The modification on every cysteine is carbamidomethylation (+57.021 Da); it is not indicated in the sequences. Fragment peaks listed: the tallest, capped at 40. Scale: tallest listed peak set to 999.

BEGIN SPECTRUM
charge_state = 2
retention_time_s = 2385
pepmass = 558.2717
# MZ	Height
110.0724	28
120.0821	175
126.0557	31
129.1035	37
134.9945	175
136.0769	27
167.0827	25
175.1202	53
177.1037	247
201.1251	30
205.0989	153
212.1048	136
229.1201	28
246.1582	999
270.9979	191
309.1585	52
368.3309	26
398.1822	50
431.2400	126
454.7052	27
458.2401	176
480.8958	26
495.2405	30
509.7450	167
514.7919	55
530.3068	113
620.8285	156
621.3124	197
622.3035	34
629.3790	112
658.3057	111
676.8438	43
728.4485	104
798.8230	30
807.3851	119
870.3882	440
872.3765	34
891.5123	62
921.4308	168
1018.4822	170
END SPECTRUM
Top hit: PPNWYPDAR
Conf.: very strong
Molecular formula: C52H70N14O14
Theoretical neutral mass: 1114.5196 Da
Precursor error: +8.3 ppm
Bond coverage: 7 of 8
Protein: ATP-dependent RNA helicase SUPV3L1, mitochondrial (SUPV3L1, Q8IYB8)
Order not shown by the fragments: P6-D7
Annotated peaks: 175.1202 -> y1, 246.1582 -> y2, 458.2401 -> y4, 807.3851 -> y6, 921.4308 -> y7, 1018.4822 -> y8, 509.7450 -> y8++, 309.1585 -> b3, 495.2405 -> b4, 658.3057 -> b5, 870.3882 -> b7, 177.1037 -> b2-H2O, 212.1048 -> int(PN), 136.0769 -> immonium Y

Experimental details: This one is from Homo sapiens. Fragmentation | HCD.